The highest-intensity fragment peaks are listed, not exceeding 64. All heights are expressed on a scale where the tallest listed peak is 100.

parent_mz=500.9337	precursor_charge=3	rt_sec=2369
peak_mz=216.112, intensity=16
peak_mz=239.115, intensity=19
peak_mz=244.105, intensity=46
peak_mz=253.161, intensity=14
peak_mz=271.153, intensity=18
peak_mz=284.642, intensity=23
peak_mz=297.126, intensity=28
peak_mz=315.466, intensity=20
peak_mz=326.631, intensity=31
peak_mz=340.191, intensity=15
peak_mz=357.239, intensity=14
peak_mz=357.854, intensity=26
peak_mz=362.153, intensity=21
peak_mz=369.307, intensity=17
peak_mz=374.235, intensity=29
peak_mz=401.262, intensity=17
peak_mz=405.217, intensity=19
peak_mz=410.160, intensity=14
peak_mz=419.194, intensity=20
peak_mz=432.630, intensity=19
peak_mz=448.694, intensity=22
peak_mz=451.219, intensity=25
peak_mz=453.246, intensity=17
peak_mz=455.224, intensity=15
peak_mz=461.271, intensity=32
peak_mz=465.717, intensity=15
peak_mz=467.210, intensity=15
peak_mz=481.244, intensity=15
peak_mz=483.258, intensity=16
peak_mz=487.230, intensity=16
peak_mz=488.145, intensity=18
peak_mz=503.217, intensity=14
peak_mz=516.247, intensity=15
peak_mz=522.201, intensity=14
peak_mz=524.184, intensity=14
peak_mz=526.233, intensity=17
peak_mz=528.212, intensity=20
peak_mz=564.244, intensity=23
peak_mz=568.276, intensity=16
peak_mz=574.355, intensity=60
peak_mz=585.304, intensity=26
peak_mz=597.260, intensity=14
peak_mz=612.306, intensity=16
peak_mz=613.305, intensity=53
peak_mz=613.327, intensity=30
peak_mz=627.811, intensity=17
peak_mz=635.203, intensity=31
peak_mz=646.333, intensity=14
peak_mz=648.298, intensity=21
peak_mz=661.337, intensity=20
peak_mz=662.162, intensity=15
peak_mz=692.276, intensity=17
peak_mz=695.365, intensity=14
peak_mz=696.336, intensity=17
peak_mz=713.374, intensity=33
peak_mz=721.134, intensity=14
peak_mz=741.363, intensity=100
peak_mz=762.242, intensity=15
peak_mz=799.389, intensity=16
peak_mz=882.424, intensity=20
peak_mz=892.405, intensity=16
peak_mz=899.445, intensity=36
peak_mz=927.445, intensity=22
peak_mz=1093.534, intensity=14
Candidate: IRNDNAGWLSINK (probable, 90%)
Modifications: none; Monoisotopic mass: 1499.7845 Da; Precursor error: -3.5 ppm; Bond coverage: 5 of 12; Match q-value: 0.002; Observed mass: 1499.779 Da; Stretches of unproven order: I1-N5, A6-G7, I11-K13
Annotated peaks: y3+ (374.24); y4+ (461.27); y5+ (574.36); b5+ (613.31); b7+ (741.36); b8+ (927.45); b8-H2O++ (455.22); b11-NH3++ (612.31); a8+ (899.45)

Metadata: Protease for the digest: trypsin. The mass spectrometer used for acquisition was timsTOF Pro.